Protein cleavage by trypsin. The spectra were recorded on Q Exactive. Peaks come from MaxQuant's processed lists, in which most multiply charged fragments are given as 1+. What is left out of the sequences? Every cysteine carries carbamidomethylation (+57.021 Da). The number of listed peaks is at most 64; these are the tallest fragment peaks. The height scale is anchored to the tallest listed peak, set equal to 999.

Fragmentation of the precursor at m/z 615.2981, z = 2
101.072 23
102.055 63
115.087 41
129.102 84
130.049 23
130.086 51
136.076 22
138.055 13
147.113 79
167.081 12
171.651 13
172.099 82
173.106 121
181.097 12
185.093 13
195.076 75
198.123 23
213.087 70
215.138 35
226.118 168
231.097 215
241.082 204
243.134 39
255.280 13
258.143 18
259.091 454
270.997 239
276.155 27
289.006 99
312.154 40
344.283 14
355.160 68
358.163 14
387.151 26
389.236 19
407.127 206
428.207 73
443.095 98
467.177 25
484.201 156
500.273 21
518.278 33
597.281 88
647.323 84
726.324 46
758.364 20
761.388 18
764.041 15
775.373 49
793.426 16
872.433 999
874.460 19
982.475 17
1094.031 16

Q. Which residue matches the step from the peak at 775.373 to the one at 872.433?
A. The step is 97.060; proline (P) has residue mass 97.053 and matches it.

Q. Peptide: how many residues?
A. It contains 10 residues.

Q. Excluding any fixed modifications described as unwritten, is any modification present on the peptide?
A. No modification to report.

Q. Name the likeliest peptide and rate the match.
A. EEVPQEEIEK (secure)

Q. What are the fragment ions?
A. 101.072 (immonium Q) | 102.055 (a1) | 129.102 (y1-H2O) | 130.086 (y1-NH3) | 147.113 (y1) | 198.123 (int PQ-CO) | 215.138 (int EI-CO) | 226.118 (int PQ) | 231.097 (a2) | 241.082 (b2-H2O) | 243.134 (int EI) | 258.143 (y2-H2O) | 259.091 (b2) | 276.155 (y2) | 355.160 (int PQE) | 358.163 (b3) | 387.151 (int QEE) | 389.236 (y3) | 428.207 (y7-NH3 2+) | 484.201 (int PQEE) | 500.273 (y4-H2O) | 518.278 (y4) | 647.323 (y5) | 726.324 (int PQEEIE) | 758.364 (y6-NH3) | 775.373 (y6) | 872.433 (y7)

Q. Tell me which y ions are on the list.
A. y1, y2, y3, y4, y5, y6 and y7.